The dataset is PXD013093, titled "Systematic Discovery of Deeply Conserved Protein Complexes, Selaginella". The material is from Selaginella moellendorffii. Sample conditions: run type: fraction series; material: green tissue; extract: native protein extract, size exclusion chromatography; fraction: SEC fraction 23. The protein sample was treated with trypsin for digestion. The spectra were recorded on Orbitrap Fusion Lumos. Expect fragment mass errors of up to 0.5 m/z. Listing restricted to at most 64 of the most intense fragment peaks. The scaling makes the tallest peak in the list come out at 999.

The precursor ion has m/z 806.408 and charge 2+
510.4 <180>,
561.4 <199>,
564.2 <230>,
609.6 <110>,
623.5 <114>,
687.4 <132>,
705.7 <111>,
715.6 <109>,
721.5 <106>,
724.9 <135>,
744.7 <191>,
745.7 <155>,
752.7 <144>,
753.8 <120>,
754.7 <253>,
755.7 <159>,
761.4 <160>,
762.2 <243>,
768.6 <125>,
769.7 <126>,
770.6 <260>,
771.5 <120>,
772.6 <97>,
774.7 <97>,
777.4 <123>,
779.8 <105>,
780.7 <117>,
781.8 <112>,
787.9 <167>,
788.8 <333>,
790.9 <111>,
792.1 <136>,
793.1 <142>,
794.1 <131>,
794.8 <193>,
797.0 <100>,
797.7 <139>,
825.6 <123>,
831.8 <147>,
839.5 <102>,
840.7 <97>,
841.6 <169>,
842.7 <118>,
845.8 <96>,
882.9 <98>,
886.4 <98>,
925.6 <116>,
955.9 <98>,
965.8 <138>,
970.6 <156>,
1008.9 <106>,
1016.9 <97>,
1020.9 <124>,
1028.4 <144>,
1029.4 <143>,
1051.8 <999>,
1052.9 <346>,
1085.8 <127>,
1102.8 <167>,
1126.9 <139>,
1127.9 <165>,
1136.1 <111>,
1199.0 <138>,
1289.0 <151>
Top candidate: GIENFPLAFIGM[Oxidation]MR, probability 55%; or GIENFPLAFIGMM[Oxidation]R, probability 45%
The peaks do not settle the modification site.
Peak assignments for the leading candidate:
mz,ion
510.4,y4
561.4,b5
623.5,y5
721.5,y12^2+
770.6,y6
797.7,precursor-18^2+
825.6,b8-17
841.6,y7
1051.8,y9
1052.9,y9 isotope
1102.8,b10